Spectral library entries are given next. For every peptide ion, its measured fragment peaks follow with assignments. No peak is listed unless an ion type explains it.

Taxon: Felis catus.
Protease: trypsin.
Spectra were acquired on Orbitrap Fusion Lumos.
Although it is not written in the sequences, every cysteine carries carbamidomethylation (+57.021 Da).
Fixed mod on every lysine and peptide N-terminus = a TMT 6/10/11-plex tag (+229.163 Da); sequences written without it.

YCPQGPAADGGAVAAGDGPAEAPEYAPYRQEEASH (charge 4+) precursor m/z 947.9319
110.071 14 imm. H
156.076 47 y1
169.096 13 internal PA
226.118 22 internal PQ
227.101 8 internal PE
230.170 7 cleaved tag
243.108 17 y2
297.155 9 internal GPAA
298.139 11 internal PAE
301.114 13 internal ADGG
314.145 10 y3
355.161 21 internal PAAD
369.176 8 internal PAEA
393.232 13 b1
412.182 24 internal PAADG
469.202 12 internal PAADGG
553.263 62 b2
750.378 10 a4
778.374 100 b4
788.854 29 y13^2
818.370 12 b5-NH3
824.369 12 y14^2
835.395 97 b5
972.936 16 y17^2
975.492 10 a7
1001.448 32 y18^2
1003.483 30 b7
1074.518 24 b8
1087.471 14 y20^2
1116.503 44 y9
1122.989 8 y21^2
1158.509 15 y22^2
1187.540 20 y10
1189.547 21 b9
1346.628 8 a12
1350.607 12 y11
1374.627 22 b12
1479.639 9 y12
1576.696 49 y13
1647.736 15 y14
Chance of being right: 99%

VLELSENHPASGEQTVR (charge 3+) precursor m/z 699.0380
110.071 40 imm. H
169.096 4 internal PA
175.118 8 y1
230.170 23 cleaved tag
252.108 4 internal NH
274.186 5 y2
329.237 9 b1
442.323 6 b2
472.743 9 y9^2
571.365 17 b3
684.449 14 b4
689.357 6 y6
693.363 4 p-NH3^3
771.479 14 b5
776.388 20 y7
847.424 24 y8
882.511 10 b6-H2O
900.522 23 b6
927.452 5 y9-NH3
944.477 100 y9
986.572 9 a7
1014.563 38 b7
1151.621 6 b8
Chance of being right: 99%

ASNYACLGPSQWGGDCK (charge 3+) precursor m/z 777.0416
101.071 8 imm. Q
133.043 11 imm. C(cam)
136.075 9 imm. Y
155.081 9 internal GP
159.091 10 imm. W
230.170 38 cleaved tag
242.113 6 internal GPS
295.140 12 internal PSQ-H2O
313.149 7 internal PSQ
370.171 7 internal GPSQ
376.275 34 y1
502.282 25 b3
536.306 45 y2
637.350 10 a4
651.333 16 y3
665.344 37 b4
708.354 21 y4
736.382 50 b5
765.375 100 y5
868.416 27 a6
896.411 66 b6
951.453 54 y6
981.495 12 a7
1009.494 38 b7
1062.488 14 y7-NH3
1066.516 48 b8
1263.594 11 y9
1320.615 8 y10
Chance of being right: 99%

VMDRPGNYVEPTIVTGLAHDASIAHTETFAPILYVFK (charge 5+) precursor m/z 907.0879
110.071 31 imm. H
120.080 10 imm. F
136.075 16 imm. Y
183.149 19 internal PI-CO
211.143 15 internal PI
230.169 21 cleaved tag
324.227 14 internal PIL
376.275 44 y1
523.343 100 y2
622.411 60 y3
695.851 47 b10^2
760.735 9 b19^3
785.474 81 y4
785.895 21 b12-H2O^2
794.901 44 b12^2
799.078 47 b20^3
822.760 10 b21^3
842.433 12 b13-H2O^2
851.443 61 b13^2
851.767 26 b22^3
889.461 13 b23^3
898.556 39 y5
900.977 32 b14^2
913.142 43 b24^3
951.500 19 b15^2
971.007 13 b16-H2O^2
980.011 40 b16^2
992.510 9 b26^3
1011.642 12 y6
1035.519 12 b27^3
1036.551 31 b17^2
1069.207 14 b28^3
1072.072 30 b18^2
1108.693 67 y7
1141.907 17 b30^3
1179.731 12 y8
1369.210 13 b24^2
Chance of being right: 99%

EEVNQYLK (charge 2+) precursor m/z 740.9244
136.075 11 imm. Y
230.170 100 cleaved tag
331.218 17 a1
359.213 25 b1
376.276 64 y1
488.256 43 b2
489.360 24 y2
559.331 13 a3
587.323 21 b3
652.425 18 y3
701.370 29 b4
731.915 20 p-H2O^2
732.412 49 p-NH3^2
780.481 13 y4
801.431 15 a5
829.427 42 b5
894.526 31 y5
992.492 26 b6
993.597 16 y6
1105.575 30 b7
1122.637 17 y7
Chance of being right: 99%